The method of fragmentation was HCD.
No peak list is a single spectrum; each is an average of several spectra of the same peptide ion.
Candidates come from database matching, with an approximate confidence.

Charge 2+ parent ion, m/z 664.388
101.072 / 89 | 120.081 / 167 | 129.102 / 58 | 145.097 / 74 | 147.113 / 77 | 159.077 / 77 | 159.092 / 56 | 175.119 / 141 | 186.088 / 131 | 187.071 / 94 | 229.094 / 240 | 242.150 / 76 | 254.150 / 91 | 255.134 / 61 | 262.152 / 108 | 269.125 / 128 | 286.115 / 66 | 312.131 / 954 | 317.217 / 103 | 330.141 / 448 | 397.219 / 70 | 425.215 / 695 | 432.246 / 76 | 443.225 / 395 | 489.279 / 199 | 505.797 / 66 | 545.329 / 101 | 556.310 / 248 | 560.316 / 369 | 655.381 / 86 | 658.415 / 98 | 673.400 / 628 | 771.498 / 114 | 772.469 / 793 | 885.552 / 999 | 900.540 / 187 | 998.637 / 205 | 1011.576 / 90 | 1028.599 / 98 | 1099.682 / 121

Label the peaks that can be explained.
175.119	y1
262.152	y2
489.279	y4
560.316	y5
673.400	y6
772.469	y7
885.552	y8
998.637	y9
1099.682	y10
229.094	b2
330.141	b3
443.225	b4
556.310	b5
655.381	b6
312.131	b3-18
425.215	b4-18
186.088	AN internal
101.072	imm Q

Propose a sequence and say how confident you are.
1. (carb)-GQTLLVIANLSR (prob. 0.99)

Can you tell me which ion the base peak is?
The peak at m/z 885.552 is assigned to y8, which represents the last 8 residues (LVIANLSR), charge 1+.